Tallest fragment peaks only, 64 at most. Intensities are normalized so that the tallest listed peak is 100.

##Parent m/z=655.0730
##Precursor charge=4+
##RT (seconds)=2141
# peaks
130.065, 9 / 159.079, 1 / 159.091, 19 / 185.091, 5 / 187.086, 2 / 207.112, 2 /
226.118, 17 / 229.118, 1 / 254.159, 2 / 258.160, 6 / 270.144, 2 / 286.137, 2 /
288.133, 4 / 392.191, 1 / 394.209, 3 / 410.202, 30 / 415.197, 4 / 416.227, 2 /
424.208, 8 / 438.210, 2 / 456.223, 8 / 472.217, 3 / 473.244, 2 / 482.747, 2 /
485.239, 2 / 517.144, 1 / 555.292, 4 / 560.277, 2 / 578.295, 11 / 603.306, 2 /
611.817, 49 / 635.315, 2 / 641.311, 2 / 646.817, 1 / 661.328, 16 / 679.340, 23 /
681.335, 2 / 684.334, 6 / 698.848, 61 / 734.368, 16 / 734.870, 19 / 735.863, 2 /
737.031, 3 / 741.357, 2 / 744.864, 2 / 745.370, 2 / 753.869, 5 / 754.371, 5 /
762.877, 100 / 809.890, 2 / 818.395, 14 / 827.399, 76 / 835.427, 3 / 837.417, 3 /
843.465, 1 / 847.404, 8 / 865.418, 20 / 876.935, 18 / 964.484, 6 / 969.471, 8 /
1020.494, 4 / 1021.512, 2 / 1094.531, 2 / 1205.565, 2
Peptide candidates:
* PSPQPATWVEGASSPRPPSSGAGPGSR	99%
Modifications: none | Monoisotopic mass: 2616.2681 Da | Precursor mass error: -2.0 ppm | Share of listed intensity explained: 91% | Precursor neutral mass: 2616.263 Da | Residues the ladder does not order: P1-S2, P3-Q4, P5-A6, P15-R16, P17-A22, P24-R27
Annotated peaks:
| m/z | ion |
|---|---|
| 159.091 | immonium W |
| 185.091 | b2 |
| 226.118 | int PQ |
| 229.118 | int VE |
| 254.159 | int PR |
| 270.144 | int PAT |
| 286.137 | int VEG |
| 288.133 | int TW |
| 392.191 | b4-H2O |
| 394.209 | int PQPA |
| 410.202 | b4 |
| 415.197 | int WVE |
| 416.227 | y4 |
| 456.223 | y5-NH3 |
| 472.217 | int WVEG |
| 473.244 | y5 |
| 485.239 | y11++ |
| 555.292 | int PATWV |
| 560.277 | b6-H2O |
| 578.295 | b6 |
| 603.306 | y13-NH3++ |
| 611.817 | y13++ |
| 646.817 | y14-NH3++ |
| 661.328 | b7-H2O |
| 679.340 | b7 |
| 681.335 | int PQPATW |
| 684.334 | int PATWVE |
| 698.848 | y15++ |
| 734.368 | y16++ |
| 734.870 | y16++ iso1 |
| 753.869 | y17-H2O++ |
| 754.371 | y17-NH3++ |
| 762.877 | y17++ |
| 818.395 | y18-H2O++ |
| 827.399 | y18++ |
| 847.404 | b8-H2O |
| 865.418 | b8 |
| 876.935 | y19++ |
| 964.484 | b9 |
| 969.471 | y11 |
| 1020.494 | y21++ |

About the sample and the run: Species: Homo sapiens. Digestion enzyme: trypsin. The spectra were recorded with HCD fragmentation.